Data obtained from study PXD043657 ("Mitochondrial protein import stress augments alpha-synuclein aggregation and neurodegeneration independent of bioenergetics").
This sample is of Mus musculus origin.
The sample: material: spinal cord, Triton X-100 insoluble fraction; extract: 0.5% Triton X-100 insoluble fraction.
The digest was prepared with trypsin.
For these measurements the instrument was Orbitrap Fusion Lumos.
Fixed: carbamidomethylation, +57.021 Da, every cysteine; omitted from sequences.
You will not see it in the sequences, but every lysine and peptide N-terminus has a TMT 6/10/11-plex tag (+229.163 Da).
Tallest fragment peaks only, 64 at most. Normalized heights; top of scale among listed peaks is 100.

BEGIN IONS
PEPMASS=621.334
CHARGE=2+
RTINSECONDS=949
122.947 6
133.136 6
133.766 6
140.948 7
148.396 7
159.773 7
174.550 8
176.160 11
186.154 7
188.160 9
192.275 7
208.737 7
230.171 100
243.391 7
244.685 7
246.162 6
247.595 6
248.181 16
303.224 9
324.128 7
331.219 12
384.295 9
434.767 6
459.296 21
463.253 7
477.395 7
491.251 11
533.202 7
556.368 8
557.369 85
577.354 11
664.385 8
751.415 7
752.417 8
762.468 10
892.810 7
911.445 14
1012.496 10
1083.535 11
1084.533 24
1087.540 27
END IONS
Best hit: TCSSSNK
Match probability: 90%
Formula: C44[13C]8H90N12[15N]2O18S; Calculated monoisotopic mass: 1240.6487 Da; Share of listed intensity explained: 32%; Backbone bonds with an ion: 4 of 6; Protein's organism: Mus musculus; Residues the ladder does not order: S5-K7
Peak labels:
230.17 → cleaved tag
911.45 → y6
331.22 → b1
577.35 → y3
491.25 → b2
303.22 → a1
664.39 → y4
463.25 → a2
751.42 → y5